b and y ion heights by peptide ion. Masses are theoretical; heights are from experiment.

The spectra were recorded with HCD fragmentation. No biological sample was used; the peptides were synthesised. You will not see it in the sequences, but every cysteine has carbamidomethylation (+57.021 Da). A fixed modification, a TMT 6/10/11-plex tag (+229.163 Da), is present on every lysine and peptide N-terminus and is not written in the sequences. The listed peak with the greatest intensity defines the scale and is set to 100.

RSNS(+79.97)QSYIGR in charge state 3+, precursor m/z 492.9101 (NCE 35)
[175.1190,87%] [y1] / [193.6393,14%] [b1++] / [232.1404,34%] [y2] / [237.1553,25%] [b2++] / [294.1768,46%] [b3++] / [345.2245,56%] [y3] / [485.2213,10%] [b6++] / [508.2878,55%] [y4] /
[595.3198,100%] [y5] / [623.2950,10%] [b8++] / [723.3784,52%] [y6]

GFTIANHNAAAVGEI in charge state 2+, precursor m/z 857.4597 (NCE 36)
[287.1917,2%] [b1] / [434.2601,3%] [b2] / [485.7690,34%] [b7++] / [535.3077,7%] [b3] / [542.7905,90%] [b8++] / [578.3090,100%] [b9++] / [613.8276,82%] [b10++] / [640.8333,12%] [y13++] /
[648.3918,12%] [b4] / [649.3462,35%] [b11++] / [698.8804,2%] [b12++] / [719.4290,15%] [b5] / [727.3911,2%] [b13++] / [791.9124,2%] [b14++] / [833.4719,35%] [b6] / [970.5308,5%] [b7] /
[1084.5737,3%] [b8] / [1155.6108,2%] [b9]

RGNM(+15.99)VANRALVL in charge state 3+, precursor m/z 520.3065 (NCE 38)
[132.1019,18%] [y1] / [193.6393,4%] [b1++] / [222.1500,4%] [b2++] / [231.1703,15%] [y2] / [279.1715,9%] [b3++] / [343.2214,100%] [y6++] / [352.6892,6%] [b4++] / [402.2234,6%] [b5++] /
[437.7419,5%] [b6++] / [494.7634,4%] [b7++] / [557.3357,1%] [b3] / [571.3926,1%] [y5] / [572.8140,1%] [b8++] / [587.3240,1%] [y11++] / [608.3325,2%] [b9++] / [664.8746,3%] [b10++] /
[685.4355,6%] [y6] / [714.4088,1%] [b11++] / [756.4727,14%] [y7] / [855.5411,5%] [y8]

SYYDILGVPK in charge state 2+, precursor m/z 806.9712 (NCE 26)
[317.2022,7%] [b1] / [376.2757,3%] [y1] / [473.3285,100%] [y2] / [480.2656,8%] [b2] / [572.3969,5%] [y3] / [629.4184,26%] [y4] / [643.3289,7%] [b3] / [742.5024,14%] [y5] /
[758.3558,38%] [b4] / [855.5865,23%] [y6] / [871.4399,18%] [b5] / [970.6135,6%] [y7] / [984.5240,20%] [b6] / [1041.5454,15%] [b7] / [1133.6768,4%] [y8] / [1140.6139,42%] [b8] /
[1296.7401,3%] [y9]

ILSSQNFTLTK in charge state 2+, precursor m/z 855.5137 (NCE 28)
[343.2543,100%] [b1] / [376.2757,58%] [y1] / [456.3383,72%] [b2] / [477.3234,51%] [y2] / [543.3704,36%] [b3] / [590.4075,27%] [y3] / [630.4024,19%] [b4] / [684.3903,3%] [y10++] /
[691.4551,33%] [y4] / [758.4610,19%] [b5] / [838.5236,21%] [y5] / [872.5039,24%] [b6] / [952.5665,25%] [y6] / [1019.5723,18%] [b7] / [1080.6251,11%] [y7] / [1120.6200,18%] [b8] /
[1167.6571,21%] [y8] / [1233.7041,16%] [b9] / [1254.6891,43%] [y9] / [1334.7517,14%] [b10] / [1367.7732,46%] [y10]

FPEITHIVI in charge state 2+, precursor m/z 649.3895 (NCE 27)
[231.1703,1%] [y2] / [377.2386,2%] [b1] / [477.7660,99%] [b6++] / [481.3133,2%] [y4] / [534.3080,100%] [b7++] / [583.8422,70%] [b8++] / [603.3340,2%] [b3] / [716.4180,3%] [b4] /
[817.4657,12%] [b5] / [954.5247,5%] [b6]

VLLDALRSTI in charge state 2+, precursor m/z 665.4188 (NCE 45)
[132.1019,7%] [y1] / [233.1496,12%] [y2] / [320.1816,2%] [y3] / [329.2386,84%] [b1] / [442.3227,54%] [b2] / [476.2827,9%] [y4] / [505.8316,9%] [b7++] / [549.3477,1%] [b8++] /
[555.4067,19%] [b3] / [589.3668,4%] [y5] / [599.8715,3%] [b9++] / [660.4039,58%] [y6] / [670.4337,100%] [b4] / [741.4708,44%] [b5] / [775.4308,8%] [y7] / [854.5549,9%] [b6] /
[888.5149,12%] [y8] / [1001.5990,11%] [y9]

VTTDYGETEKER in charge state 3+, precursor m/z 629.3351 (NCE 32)
[175.1190,15%] [y1] / [329.2386,9%] [b1] / [331.2133,8%] [y3++] / [395.7346,1%] [y4++] / [430.2863,2%] [b2] / [446.2585,20%] [y5++] / [510.7798,1%] [y6++] / [531.3340,1%] [b3] /
[539.2905,2%] [y7++] / [620.8222,100%] [y8++] / [646.3609,56%] [b4] / [661.4194,1%] [y3] / [678.3356,2%] [y9++] / [728.8595,5%] [y10++] / [779.3834,20%] [y11++] / [791.9219,5%] [b10++] /
[809.4243,4%] [b5] / [856.4432,21%] [b11++] / [866.4457,34%] [b6] / [891.5097,1%] [y5] / [995.4883,8%] [b7] / [1077.5737,1%] [y7] / [1225.5786,1%] [b9]

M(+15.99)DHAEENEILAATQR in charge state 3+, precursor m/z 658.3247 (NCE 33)
[175.1190,7%] [y1] / [303.1775,2%] [y2] / [315.1494,24%] [b3++] / [350.6679,13%] [b4++] / [404.2252,6%] [y3] / [415.1892,20%] [b5++] / [475.2623,16%] [y4] / [479.7105,16%] [b6++] /
[492.2325,4%] [b2] / [536.7320,23%] [b7++] / [546.2994,42%] [y5] / [601.2533,45%] [b8++] / [629.2914,8%] [b3] / [637.3228,4%] [y11++] / [657.7953,6%] [b9++] / [659.3835,100%] [y6] /
[700.3286,4%] [b4] / [714.3373,1%] [b10++] / [772.4676,17%] [y7] / [829.3712,2%] [b5] / [901.5101,6%] [y8] / [958.4138,2%] [b6] / [1015.5531,5%] [y9] / [1144.5957,3%] [y10] /
[1273.6383,2%] [y11]

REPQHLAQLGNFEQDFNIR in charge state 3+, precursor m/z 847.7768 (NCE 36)
[175.1190,32%] [y1] / [288.2030,7%] [y2] / [370.7163,9%] [b4++] / [386.2713,11%] [b1] / [402.2459,4%] [y3] / [439.2457,80%] [b5++] / [495.7878,57%] [b6++] / [515.3139,10%] [b2] /
[531.3063,69%] [b7++] / [549.3143,51%] [y4] / [595.3356,100%] [b8++] / [651.8776,13%] [b9++] / [664.3413,13%] [y5] / [680.3884,15%] [b10++] / [737.4099,26%] [b11++] / [740.4252,20%] [b4] /
[792.3999,25%] [y6] / [810.9440,8%] [b12++] / [875.4653,9%] [b13++] / [877.4842,17%] [b5] / [921.4424,21%] [y7] / [939.4946,5%] [b14++] / [990.5682,7%] [b6] / [997.0081,15%] [b15++] /
[1061.6053,10%] [b7] / [1068.5109,20%] [y8] / [1127.5637,8%] [b17++] / [1182.5538,19%] [y9] / [1184.1058,8%] [b18++] / [1189.6639,8%] [b8] / [1239.5753,63%] [y10] / [1352.6593,28%] [y11] /
[1480.7179,14%] [y12] / [1551.7550,18%] [y13]

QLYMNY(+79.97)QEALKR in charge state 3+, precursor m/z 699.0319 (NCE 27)
[175.1190,56%] [y1] / [266.6920,32%] [y2++] / [323.2341,25%] [y3++] / [358.2288,57%] [b1] / [358.7527,100%] [y4++] / [423.2740,13%] [y5++] / [471.3128,32%] [b2] / [487.3032,5%] [y6++] /
[532.3768,3%] [y2] / [608.8181,9%] [y7++] / [634.3762,29%] [b3] / [665.8395,14%] [y8++] / [716.4980,4%] [y4] / [731.3598,35%] [y9++] / [765.4167,17%] [b4] / [812.8914,41%] [y10++] /
[869.4335,39%] [y11++] / [879.4596,10%] [b5] / [960.9884,37%] [b11++] / [1379.5905,7%] [b8] / [1450.6276,4%] [b9]

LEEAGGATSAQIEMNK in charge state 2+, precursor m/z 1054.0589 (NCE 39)
[343.2543,61%] [b1] / [376.2757,55%] [y1] / [472.2969,75%] [b2] / [490.3187,53%] [y2] / [601.3395,100%] [b3] / [621.3591,64%] [y3] / [672.3766,45%] [b4] / [729.3980,30%] [b5] /
[750.4017,53%] [y4] / [786.4195,44%] [b6] / [857.4566,41%] [b7] / [863.4858,28%] [y5] / [958.5043,22%] [b8] / [991.5444,15%] [y6] / [1045.5364,32%] [b9] / [1062.5815,14%] [y7] /
[1116.5735,23%] [b10] / [1149.6135,16%] [y8] / [1244.6320,36%] [b11] / [1250.6613,12%] [y9] / [1321.6984,5%] [y10] / [1357.7161,11%] [b12] / [1378.7197,4%] [y11] / [1435.7412,11%] [y12] /
[1486.7587,9%] [b13] / [1506.7783,5%] [y13]